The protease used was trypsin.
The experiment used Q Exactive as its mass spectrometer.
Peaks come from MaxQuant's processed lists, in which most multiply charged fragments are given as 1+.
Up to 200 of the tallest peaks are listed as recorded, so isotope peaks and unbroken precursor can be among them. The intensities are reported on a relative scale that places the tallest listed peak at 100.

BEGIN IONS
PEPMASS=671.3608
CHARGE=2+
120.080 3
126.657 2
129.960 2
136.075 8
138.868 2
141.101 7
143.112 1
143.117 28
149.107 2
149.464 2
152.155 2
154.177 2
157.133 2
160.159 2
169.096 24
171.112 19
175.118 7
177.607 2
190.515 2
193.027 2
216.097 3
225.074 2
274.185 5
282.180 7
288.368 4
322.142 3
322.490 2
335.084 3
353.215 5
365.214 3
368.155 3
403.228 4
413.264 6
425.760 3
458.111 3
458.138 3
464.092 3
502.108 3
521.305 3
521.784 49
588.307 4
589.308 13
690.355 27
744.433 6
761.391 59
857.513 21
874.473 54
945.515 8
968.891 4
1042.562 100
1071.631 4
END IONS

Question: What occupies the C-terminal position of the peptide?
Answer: Arginine, symbol R.

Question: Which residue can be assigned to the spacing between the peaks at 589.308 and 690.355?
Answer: The residue mass of threonine (T) is 101.048, which matches the gap of 101.047.

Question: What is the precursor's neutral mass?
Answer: 1340.707 Da, i.e. (m/z − 1.00728) × 2.

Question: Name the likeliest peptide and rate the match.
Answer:
1) GLEPAIATWEVR 99%

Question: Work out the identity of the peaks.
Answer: 141.101 is int. PA-CO, 143.117 is a2, 169.096 is int. PA, 171.112 is b2, 175.118 is y1, 274.185 is y2, 282.180 is int. PAI, 353.215 is int. PAIA, 403.228 is y3, 521.784 is y9^2, 589.308 is y4, 690.355 is y5, 761.391 is y6, 874.473 is y7, 945.515 is y8, 1042.562 is y9

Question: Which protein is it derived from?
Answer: Protein TIC 56, chloroplastic (TIC56, Q7Y1W1), residues 288 to 299 (other genes whose proteins hold it: 1).

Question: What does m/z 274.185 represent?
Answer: Identity of m/z 274.185: y2 - the last 2 residues (VR), charge 1+.

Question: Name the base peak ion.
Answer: The signal at m/z 1042.562 is annotated y9: the last 9 residues (PAIATWEVR), charge 1+.